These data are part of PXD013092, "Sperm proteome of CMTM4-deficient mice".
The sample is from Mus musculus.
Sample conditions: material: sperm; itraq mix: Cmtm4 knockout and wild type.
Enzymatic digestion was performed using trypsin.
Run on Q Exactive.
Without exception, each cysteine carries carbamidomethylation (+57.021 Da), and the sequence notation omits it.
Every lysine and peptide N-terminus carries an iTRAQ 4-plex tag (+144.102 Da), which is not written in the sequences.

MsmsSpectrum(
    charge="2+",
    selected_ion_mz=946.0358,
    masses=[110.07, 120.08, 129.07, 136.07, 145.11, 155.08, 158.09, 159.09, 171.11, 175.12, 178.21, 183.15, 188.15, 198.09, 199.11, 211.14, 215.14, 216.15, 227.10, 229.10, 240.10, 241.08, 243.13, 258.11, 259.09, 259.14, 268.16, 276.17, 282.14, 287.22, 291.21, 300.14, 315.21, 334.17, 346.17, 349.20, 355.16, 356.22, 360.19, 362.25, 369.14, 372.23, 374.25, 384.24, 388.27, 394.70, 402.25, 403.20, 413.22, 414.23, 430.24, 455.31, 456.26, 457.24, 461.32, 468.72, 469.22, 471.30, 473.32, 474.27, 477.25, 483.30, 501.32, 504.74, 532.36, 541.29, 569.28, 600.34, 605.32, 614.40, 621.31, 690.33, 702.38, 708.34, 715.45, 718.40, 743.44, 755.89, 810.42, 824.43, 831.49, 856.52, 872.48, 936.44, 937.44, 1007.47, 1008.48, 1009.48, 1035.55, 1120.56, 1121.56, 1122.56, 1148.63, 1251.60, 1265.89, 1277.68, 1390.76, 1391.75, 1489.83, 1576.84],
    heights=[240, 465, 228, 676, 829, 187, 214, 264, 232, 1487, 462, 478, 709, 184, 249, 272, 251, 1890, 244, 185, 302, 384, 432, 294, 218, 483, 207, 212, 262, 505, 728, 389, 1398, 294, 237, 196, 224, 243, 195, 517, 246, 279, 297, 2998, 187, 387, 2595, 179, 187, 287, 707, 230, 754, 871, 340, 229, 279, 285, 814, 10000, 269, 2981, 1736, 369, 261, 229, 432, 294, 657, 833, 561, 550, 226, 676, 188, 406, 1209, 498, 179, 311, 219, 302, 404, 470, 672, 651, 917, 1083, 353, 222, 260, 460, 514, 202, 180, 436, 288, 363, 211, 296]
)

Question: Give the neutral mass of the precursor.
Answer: (m/z − 1.00728) × 2 = 1890.057 Da.

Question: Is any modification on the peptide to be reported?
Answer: No.

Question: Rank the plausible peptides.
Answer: AVSVIELYGILDPTTR (99%)

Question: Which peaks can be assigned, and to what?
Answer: Y immonium = 136.07; cleaved tag = 145.11; y1-NH3 = 158.09; GI internal = 171.11; y1 = 175.12; a1 = 188.15; PT internal = 199.11; IE-CO internal = 215.14; b1 = 216.15; IE internal = 243.13; y2-NH3 = 259.14; y2 = 276.17; a2 = 287.22; b2 = 315.21; LYG internal = 334.17; IEL internal = 356.22; y3-NH3 = 360.19; a3 = 374.25; b3-H2O = 384.24; b3 = 402.25; y4-H2O = 456.26; y4-NH3 = 457.24; a4 = 473.32; y4 = 474.27; b4-H2O = 483.30; b4 = 501.32; b5 = 614.40; y6 = 702.38; a6 = 715.45; b6 = 743.44; b7 = 856.52; y8 = 872.48; y9 = 1035.55; y10 = 1148.63; y11 = 1277.68; y12 = 1390.76; y13 = 1489.83; y14 = 1576.84

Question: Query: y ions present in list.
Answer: y1, y2, y4, y6, y8, y9, y10, y11, y12, y13 and y14.

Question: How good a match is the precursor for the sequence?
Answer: Taking 946.0365 as the calculated m/z, the error equals -0.7 ppm.

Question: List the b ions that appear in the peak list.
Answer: b1, b2, b3, b4, b5, b6 and b7.

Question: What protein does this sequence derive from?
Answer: Dynein, axonemal, heavy chain 10 (Dnah10, D3YYQ8), residues 2266 to 2281.